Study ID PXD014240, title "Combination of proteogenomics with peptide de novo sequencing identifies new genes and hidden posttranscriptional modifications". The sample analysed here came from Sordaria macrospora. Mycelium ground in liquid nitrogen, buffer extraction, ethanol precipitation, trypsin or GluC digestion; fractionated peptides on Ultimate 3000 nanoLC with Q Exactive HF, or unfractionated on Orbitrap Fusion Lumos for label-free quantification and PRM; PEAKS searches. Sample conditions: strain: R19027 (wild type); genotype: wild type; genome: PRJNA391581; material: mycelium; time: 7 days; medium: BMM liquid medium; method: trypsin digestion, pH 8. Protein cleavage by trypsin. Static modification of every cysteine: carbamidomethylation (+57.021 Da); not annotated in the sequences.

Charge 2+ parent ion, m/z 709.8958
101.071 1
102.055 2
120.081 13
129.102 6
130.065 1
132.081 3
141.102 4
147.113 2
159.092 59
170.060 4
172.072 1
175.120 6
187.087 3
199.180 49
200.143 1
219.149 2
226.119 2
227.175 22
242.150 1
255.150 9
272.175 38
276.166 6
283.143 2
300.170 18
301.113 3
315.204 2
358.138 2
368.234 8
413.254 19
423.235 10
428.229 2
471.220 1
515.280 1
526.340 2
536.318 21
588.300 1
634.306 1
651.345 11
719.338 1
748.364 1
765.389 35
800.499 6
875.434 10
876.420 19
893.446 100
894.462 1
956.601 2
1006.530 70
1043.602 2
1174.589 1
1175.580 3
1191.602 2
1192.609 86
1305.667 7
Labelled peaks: 101.071 is immonium Q, 120.081 is immonium F, 159.092 is immonium W, 175.120 is y_1, 199.180 is a_2, 227.175 is b_2, 242.150 is IQ internal, 272.175 is IW-CO internal, 276.166 is y_2, 300.170 is IW internal, 358.138 is QND internal, 413.254 is b_3, 423.235 is y_3, 428.229 is WIQ internal, 471.220 is IQND internal, 526.340 is b_4, 536.318 is y_4, 588.300 is y_9-NH3++, 651.345 is y_5, 748.364 is y_6-NH3, 765.389 is y_6, 875.434 is y_7-H2O, 876.420 is y_7-NH3, 893.446 is y_7, 1006.530 is y_8, 1174.589 is y_9-H2O, 1175.580 is y_9-NH3, 1192.609 is y_9
Peptide call: IIWIQNDLFTR (almost certain)
Modifications: none | Molecular formula: C67H103N17O17 | Mass error: +3.7 ppm | Explained intensity: 89% | Backbone bonds with an ion: 9 of 10 | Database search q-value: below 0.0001 | Organism: Sordaria macrospora | Neutral mass: 1417.777 Da